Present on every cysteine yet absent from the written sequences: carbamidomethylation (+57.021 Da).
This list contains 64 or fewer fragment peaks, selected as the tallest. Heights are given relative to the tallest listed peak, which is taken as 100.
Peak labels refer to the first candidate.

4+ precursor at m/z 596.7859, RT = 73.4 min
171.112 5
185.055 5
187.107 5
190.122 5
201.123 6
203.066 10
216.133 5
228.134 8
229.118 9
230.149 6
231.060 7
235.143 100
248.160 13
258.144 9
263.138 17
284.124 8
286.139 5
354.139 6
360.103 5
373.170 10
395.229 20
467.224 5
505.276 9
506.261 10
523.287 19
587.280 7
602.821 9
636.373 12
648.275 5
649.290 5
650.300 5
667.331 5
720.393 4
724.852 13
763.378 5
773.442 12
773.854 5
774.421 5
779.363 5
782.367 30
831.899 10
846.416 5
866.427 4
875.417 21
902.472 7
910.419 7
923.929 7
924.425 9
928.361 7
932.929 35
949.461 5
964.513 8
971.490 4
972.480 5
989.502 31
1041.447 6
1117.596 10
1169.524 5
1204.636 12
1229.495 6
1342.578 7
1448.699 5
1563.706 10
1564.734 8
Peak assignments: y2 = 248.160; y3 = 395.229; y4 = 523.287; y5 = 636.373; y7 = 902.472; y8 = 989.502; y9 = 1117.596; y10 = 1204.636; y10(2+) = 602.821; y12 = 1448.699; y12(2+) = 724.852; y13(2+) = 782.367; y14(2+) = 831.899; y15(2+) = 875.417; y16(2+) = 932.929; b2 = 263.138; y2-18 = 230.149; y4-18 = 505.276; y4-17 = 506.261; y8-18 = 971.490; y8-17 = 972.480; y13-17(2+) = 773.854; y16-18(2+) = 923.929; y16-17(2+) = 924.425; a2 = 235.143; internal GI = 171.112; internal DS-18 = 185.055; internal VS = 187.107; internal ID-28 = 201.123; internal DS = 203.066; internal SK = 216.133; internal ID = 229.118; internal DD = 231.060; internal SGI = 258.144; internal GID = 286.139; internal SEH = 354.139; internal DDE = 360.103; internal SGID = 373.170; internal SEHI = 467.224
Possible peptides:
1. YVSGIDSVDDESKSEHIQFTK (near certain)
Chemical formula: C103H158N26O39 | Calculated mass: 2383.1179 Da | Error: -1.4 ppm | Explained intensity: 76% | Protein: AMP deaminase 2 (MEDL_34808, A0A8S3SWV5) | Organism: Mytilus edulis | Observed mass: 2383.114 Da

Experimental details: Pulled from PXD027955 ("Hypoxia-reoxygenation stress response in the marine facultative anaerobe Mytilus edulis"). Sample: Mytilus edulis. The sample: material: digestive gland mitochondria; extract: phosphoprotein enrichment; treatment: normoxic control. Protease for the digest: trypsin. Measured on Q Exactive.